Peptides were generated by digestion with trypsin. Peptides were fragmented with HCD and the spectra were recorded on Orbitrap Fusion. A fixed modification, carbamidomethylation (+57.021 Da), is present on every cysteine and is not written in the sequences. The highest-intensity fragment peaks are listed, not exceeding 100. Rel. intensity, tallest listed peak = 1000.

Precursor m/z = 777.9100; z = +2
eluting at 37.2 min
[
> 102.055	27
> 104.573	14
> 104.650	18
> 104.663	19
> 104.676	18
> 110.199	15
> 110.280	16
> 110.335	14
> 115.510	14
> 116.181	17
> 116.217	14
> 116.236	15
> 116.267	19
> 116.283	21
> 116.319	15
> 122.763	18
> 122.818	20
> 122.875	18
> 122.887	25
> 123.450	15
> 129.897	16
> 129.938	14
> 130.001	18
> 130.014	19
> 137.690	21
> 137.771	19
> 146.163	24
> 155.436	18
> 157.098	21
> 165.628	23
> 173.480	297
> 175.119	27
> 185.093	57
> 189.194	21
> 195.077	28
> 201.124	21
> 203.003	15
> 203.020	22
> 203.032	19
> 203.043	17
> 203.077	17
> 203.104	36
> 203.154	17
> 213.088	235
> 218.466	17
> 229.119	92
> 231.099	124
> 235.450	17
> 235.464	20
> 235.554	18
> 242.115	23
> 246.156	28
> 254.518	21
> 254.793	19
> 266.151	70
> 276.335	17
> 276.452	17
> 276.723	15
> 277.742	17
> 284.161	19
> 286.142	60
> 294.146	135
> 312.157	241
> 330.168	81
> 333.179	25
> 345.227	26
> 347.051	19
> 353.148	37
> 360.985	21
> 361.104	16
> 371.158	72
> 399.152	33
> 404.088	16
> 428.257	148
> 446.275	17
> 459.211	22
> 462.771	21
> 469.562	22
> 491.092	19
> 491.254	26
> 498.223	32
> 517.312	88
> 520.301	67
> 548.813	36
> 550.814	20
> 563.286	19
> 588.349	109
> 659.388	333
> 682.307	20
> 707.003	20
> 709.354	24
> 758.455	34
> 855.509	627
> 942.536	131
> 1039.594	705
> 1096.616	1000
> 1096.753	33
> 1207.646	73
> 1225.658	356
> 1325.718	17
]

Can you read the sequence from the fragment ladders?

Precursor m/z 777.9100, charge 2+, neutral mass 1553.805 Da.

Stepping through the y ions from the C-terminus, beginning from water plus a proton (19.018):
y1 175.119: +156.101 = R
y2 246.156: +71.037 = A
y3 345.227: +99.071 = V
y4 446.275: +101.048 = T
y5 517.312: +71.037 = A
y6 588.349: +71.037 = A
y7 659.388: +71.039 = A
y8 758.455: +99.067 = V
y9 855.509: +97.054 = P
y10 942.536: +87.027 = S
y11 1039.594: +97.058 = P
y12 1096.616: +57.022 = G
y13 1225.658: +129.042 = E
Subtracting the last y ion from MH+: 329.15 = a stretch of undetermined residues

With a proton (1.007) as the starting point, the b ladder from the N-terminus reads:
b2 231.099: +230.092 = a gap that may be E + T, or M + V (this step gives no order)
b3 330.168: +99.069 = V
b4 459.211: +129.043 = E

That gives (230.092 Da)VEGPSPVAAATVAR; these steps do not settle the rest.

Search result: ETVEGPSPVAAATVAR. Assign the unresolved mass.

ET accounts for the 230.092 gap (calc. 230.090).
The peptide's calculated mass is 1553.805 Da.

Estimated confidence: 99%
Labelled peaks: 175.119 y1, 246.156 y2, 345.227 y3, 446.275 y4, 517.312 y5, 588.349 y6, 659.388 y7, 758.455 y8, 855.509 y9, 428.257 y9++, 942.536 y10, 1039.594 y11, 520.301 y11++, 1096.616 y12, 548.813 y12++, 1225.658 y13, 231.099 b2, 330.168 b3, 459.211 b4, 462.771 y10-H2O++, 1207.646 y13-H2O, 213.088 b2-H2O, 312.157 b3-H2O, 498.223 b5-H2O, 682.307 b7-H2O, 102.055 a1, 203.104 a2, 157.098 internal-PS-CO, 185.093 internal-PS, 201.124 internal-TV, 229.119 internal-VE, 242.115 internal-GPS, 266.151 internal-SPV-H2O, 284.161 internal-SPV, 286.142 internal-VEG, 371.158 internal-EGPS